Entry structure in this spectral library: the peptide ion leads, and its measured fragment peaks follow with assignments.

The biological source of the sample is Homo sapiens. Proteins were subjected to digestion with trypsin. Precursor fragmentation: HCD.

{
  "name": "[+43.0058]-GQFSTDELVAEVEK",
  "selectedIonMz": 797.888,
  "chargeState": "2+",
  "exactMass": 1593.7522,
  "Mz": [186.09, 201.10, 201.12, 229.09, 235.11, 240.13, 243.13, 256.17, 258.14, 260.20, 276.16, 288.13, 300.16, 312.16, 318.15, 331.14, 333.16, 348.17, 358.16, 375.22, 376.16, 397.24, 425.24, 428.29, 433.16, 442.19, 445.18, 463.19, 486.26, 504.27, 528.22, 538.33, 546.24, 561.23, 575.30, 657.31, 674.26, 674.37, 679.27, 726.40, 739.37, 752.37, 758.35, 780.36, 787.46, 808.31, 845.40, 898.48, 916.50, 921.39, 944.46, 992.46, 1031.53, 1032.51, 1086.52, 1093.55, 1132.57, 1153.56, 1166.55, 1183.59, 1201.59, 1219.61, 1330.65, 1366.67],
  "intensity": [49, 12, 4, 100, 6, 3, 3, 3, 16, 3, 15, 3, 4, 3, 3, 4, 4, 12, 4, 23, 40, 3, 22, 4, 3, 4, 9, 13, 7, 21, 4, 12, 12, 3, 69, 4, 3, 36, 4, 28, 3, 28, 4, 4, 24, 10, 7, 4, 23, 3, 3, 3, 30, 12, 6, 11, 45, 9, 7, 15, 8, 78, 4, 35],
  "assignment": ["", "a2+", "", "b2+", "int. FS", "", "int. EL", "", "y2-H2O+", "", "y2+", "", "int. VAE", "", "", "", "", "a3+", "int. DEL", "y3+", "b3+", "", "", "", "int. STDE", "", "b4-H2O+", "b4+", "y4-H2O+", "y4+", "", "", "", "", "y5+", "", "", "y6+", "b6+", "", "", "", "", "", "y7+", "b7+", "", "y8-H2O+", "y8+", "b8+", "", "", "y9+", "", "", "", "y10+", "", "", "", "y11-H2O+", "y11+", "", "y12+"]
}
P(correct): 0.99